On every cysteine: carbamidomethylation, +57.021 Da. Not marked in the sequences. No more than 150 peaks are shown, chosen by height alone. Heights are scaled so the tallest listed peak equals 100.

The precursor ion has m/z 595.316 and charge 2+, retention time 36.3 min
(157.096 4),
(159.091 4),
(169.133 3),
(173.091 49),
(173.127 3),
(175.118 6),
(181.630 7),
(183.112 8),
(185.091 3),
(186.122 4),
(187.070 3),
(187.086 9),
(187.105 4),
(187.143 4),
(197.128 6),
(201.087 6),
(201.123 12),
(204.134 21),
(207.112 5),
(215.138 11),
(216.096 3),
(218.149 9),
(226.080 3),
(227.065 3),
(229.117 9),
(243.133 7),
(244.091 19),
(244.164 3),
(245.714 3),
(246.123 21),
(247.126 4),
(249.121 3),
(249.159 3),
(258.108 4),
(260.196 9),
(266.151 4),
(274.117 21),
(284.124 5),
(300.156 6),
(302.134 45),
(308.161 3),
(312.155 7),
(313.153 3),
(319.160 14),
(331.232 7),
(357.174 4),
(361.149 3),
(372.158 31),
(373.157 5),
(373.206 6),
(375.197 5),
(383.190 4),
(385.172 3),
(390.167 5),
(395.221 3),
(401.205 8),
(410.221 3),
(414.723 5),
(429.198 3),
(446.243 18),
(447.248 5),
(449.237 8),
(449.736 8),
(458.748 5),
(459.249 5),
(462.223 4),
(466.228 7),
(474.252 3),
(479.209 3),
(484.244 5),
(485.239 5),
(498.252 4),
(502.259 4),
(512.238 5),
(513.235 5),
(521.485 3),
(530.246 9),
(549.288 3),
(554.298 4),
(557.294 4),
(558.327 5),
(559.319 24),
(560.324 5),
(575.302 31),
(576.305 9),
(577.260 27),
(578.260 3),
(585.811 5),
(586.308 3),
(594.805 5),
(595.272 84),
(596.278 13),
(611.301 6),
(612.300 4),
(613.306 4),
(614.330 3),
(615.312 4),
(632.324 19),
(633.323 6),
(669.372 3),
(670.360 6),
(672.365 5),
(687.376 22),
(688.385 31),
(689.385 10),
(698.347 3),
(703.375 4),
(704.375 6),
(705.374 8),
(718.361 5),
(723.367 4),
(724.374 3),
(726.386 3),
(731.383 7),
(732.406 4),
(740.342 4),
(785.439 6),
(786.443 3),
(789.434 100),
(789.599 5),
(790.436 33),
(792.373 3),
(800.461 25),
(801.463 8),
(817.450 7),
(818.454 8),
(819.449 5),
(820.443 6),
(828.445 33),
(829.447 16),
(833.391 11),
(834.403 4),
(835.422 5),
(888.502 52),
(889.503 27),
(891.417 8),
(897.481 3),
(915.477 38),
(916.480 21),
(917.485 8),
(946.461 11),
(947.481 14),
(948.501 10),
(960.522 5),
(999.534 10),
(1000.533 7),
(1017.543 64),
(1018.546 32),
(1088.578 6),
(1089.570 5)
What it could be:
#1 ELM(+15.99)LQLAAER (99%)
Chemical formula: C50H88N14O17S
Monoisotopic mass: 1188.6173 Da
Explained intensity: 10%
Backbone bonds with an ion: 6 of 9
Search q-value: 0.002
Protein match: SAGA complex/transcription factor TFIID complex subunit TAF9 (TAF9, Q05027)
Position in protein: 112-121
Taxon: Saccharomyces cerevisiae
Neutral mass: 1188.617 Da
Annotation: y1+ (175.118) | a2+ (215.138) | b2+ (243.133) | b3-H2O+ (372.158) | y3+ (375.197) | b3+ (390.167) | y8++ (474.252) | b4-H2O+ (485.239) | y5+ (559.319) | y5+ 13C (560.324) | y6+ (687.376) | b6-H2O+ (726.386) | y7+ (800.461) | y7+ 13C (801.463)

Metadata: The origin of the sample is Saccharomyces cerevisiae. Protease used: trypsin. Instrument: Orbitrap Eclipse (fragmentation by HCD).